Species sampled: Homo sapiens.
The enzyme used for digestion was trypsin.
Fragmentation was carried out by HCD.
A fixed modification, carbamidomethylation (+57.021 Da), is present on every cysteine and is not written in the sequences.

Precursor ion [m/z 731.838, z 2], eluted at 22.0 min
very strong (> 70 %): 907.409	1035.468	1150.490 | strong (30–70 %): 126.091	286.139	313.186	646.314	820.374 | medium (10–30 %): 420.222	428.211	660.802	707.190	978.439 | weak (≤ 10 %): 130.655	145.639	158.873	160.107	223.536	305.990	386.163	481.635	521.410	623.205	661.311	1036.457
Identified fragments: b3 = 313.186 | y4 = 420.222 | b4 = 428.211 | y6 = 646.314 | y8 = 820.374 | y9 = 907.409 | y10 = 978.439 | y11 = 1035.468 | y12 = 1150.490
Plausible peptides:
1. (ac)-AAKDGASSSPESASR - secure
Molecular formula: C57H95N19O26
Monoisotopic mass: 1461.6696 Da
Matched intensity: 72%
Protein: Transcription cofactor vestigial-like protein 4 (VGLL4, Q14135)
Position in protein: 254-268
Protein's organism: Homo sapiens
Measured neutral mass: 1461.661 Da
Order taken from the database: A1-K3, P10-E11, S12-R15